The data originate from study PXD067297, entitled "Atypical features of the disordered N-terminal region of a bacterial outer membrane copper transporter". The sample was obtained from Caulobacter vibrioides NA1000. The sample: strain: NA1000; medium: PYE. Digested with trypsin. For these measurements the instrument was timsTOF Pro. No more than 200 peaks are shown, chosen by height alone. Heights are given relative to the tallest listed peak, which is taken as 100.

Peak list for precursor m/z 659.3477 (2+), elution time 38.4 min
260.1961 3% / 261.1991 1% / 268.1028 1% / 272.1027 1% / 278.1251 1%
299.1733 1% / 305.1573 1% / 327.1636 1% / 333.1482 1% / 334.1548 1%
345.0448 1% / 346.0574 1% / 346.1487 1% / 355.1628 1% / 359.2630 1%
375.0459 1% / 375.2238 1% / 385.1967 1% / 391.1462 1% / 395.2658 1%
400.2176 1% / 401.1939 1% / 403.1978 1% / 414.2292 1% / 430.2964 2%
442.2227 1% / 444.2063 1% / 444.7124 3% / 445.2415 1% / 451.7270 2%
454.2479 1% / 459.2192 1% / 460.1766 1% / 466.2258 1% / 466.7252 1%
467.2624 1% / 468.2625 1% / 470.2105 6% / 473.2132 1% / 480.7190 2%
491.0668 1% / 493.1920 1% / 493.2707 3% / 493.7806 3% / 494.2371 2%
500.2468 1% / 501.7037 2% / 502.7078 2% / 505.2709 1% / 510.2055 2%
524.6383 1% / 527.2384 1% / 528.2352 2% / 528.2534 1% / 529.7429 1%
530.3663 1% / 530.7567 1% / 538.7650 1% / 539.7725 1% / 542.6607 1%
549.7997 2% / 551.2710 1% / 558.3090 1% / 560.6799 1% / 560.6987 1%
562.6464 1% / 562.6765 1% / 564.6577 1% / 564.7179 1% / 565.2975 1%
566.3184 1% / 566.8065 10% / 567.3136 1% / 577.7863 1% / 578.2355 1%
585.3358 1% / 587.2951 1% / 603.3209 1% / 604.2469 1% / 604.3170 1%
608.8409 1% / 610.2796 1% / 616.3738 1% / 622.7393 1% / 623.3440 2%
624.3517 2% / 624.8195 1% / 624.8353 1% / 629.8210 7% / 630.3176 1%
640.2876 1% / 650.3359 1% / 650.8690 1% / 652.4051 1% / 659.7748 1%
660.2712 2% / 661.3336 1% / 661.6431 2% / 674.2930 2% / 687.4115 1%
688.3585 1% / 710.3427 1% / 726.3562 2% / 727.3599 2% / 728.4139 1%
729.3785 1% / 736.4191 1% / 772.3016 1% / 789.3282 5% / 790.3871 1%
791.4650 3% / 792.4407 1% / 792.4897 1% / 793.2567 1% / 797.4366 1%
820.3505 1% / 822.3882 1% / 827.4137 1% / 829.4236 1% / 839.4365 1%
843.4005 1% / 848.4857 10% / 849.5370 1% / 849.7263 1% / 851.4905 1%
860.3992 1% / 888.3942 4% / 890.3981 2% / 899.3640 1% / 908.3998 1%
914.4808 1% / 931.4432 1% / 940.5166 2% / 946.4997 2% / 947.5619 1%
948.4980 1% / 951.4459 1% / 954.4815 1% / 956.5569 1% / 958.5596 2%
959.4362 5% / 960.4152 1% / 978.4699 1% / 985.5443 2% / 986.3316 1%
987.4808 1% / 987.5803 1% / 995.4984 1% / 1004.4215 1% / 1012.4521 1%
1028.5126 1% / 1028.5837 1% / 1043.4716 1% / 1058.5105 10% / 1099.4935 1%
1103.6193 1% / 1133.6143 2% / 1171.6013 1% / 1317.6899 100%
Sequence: ANFHGFDVAVLK
Probability correct: 99%
Modified residues: none; Intensity explained: 54%; Cleavages seen: 10 of 11; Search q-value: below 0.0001; Source protein: Glycine--tRNA ligase alpha subunit (glyQ, B8H516); Protein positions: 211-222; Organism: Caulobacter vibrioides; Observed mass: 1316.681 Da; Peptide ends: one end was not made by the enzyme
Fragment assignments: precursor = 1317.6899, y8 = 848.4857, b10 = 1058.5105, y10^2+ = 566.8065, b4 = 470.2105, b9 = 959.4362, b7 = 789.3282, b8 = 888.3942, y2 = 260.1961, y9^2+ = 493.2707, y7 = 791.4650, b8^2+ = 444.7124, b5-NH3 = 510.2055, y9 = 985.5443, y4 = 430.2964, b6 = 674.2930, y10^2+ isotope = 567.3136, b5 = 527.2384, a3 = 305.1573, y3 = 359.2630, y2 isotope = 261.1991, b3 = 333.1482, b11 = 1171.6013, precursor-H2O^2+ = 650.3359, a9 = 931.4432, a8 = 860.3992, b11-NH3^2+ = 577.7863, b7-NH3 = 772.3016